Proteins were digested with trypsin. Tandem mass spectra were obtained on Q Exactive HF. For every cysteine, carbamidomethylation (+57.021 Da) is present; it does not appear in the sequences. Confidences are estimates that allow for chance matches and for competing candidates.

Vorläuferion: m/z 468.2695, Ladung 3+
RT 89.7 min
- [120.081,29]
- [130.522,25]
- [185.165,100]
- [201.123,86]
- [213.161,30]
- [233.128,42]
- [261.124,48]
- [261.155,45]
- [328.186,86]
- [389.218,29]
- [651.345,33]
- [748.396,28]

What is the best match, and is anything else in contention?
VIDLLTPYVQGGK (confidence 99%)

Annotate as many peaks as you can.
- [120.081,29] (none)
- [130.522,25] (none)
- [185.165,100] (a2)
- [201.123,86] (none)
- [213.161,30] (b2)
- [233.128,42] (internal PY-CO)
- [261.124,48] (internal PY)
- [261.155,45] (y3)
- [328.186,86] (b3)
- [389.218,29] (none)
- [651.345,33] (y6)
- [748.396,28] (y7)

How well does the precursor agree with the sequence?
The calculated m/z equals 468.2695; accordingly, the error equals -0.1 ppm.

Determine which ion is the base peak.
m/z 185.165 is due to a2, that is, the first 2 residues (VI), charge 1+, minus CO.

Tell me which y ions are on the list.
y3, y6 and y7.

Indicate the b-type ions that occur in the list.
b2 and b3.